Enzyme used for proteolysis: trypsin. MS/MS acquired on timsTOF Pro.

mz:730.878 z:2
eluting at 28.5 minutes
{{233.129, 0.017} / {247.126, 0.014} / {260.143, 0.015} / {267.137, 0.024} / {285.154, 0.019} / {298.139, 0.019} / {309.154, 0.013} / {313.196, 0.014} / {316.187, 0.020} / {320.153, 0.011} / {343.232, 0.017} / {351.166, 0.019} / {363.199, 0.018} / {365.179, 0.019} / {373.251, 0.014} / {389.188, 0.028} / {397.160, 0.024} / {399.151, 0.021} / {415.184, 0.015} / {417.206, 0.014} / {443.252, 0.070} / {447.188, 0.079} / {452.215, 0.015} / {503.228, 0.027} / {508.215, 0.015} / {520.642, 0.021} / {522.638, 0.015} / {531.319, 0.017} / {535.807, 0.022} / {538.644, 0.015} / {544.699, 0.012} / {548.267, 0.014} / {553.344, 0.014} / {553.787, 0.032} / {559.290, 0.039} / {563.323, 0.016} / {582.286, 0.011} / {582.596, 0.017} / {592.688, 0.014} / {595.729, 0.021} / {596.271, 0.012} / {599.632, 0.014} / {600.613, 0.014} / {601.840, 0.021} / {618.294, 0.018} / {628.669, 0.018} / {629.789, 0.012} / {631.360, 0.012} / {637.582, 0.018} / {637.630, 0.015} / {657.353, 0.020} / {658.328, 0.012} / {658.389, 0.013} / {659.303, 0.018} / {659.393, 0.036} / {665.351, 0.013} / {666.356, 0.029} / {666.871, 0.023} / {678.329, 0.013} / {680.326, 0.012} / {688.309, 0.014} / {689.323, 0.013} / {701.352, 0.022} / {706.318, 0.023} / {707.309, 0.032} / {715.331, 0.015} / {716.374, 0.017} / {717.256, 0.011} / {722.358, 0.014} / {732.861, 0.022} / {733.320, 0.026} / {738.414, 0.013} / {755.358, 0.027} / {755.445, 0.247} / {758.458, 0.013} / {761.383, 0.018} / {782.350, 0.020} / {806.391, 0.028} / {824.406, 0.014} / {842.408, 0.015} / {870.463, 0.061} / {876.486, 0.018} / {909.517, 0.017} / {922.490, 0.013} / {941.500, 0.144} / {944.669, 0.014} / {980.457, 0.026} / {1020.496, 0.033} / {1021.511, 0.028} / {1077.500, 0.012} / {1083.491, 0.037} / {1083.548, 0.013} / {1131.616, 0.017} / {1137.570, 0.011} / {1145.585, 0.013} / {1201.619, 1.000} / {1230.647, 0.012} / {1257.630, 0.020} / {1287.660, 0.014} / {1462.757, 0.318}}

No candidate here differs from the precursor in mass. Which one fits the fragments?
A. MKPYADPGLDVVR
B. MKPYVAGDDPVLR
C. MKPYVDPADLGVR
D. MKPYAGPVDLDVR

The answer is A. For the b and y ions, the match counts are 9 for A, 4 for B, 4 for C and 5 for D.

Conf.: almost certain, 99%
Ions assigned: 260.143 = b2, 373.251 = y3, 447.188 = internal PYAD, 503.228 = b4-NH3, 658.389 = y6, 665.351 = y12++, 678.329 = a6, 688.309 = b6-H2O, 706.318 = b6, 722.358 = precursor-NH3++, 738.414 = y7-NH3, 755.445 = y7, 870.463 = y8, 941.500 = y9, 1201.619 = y11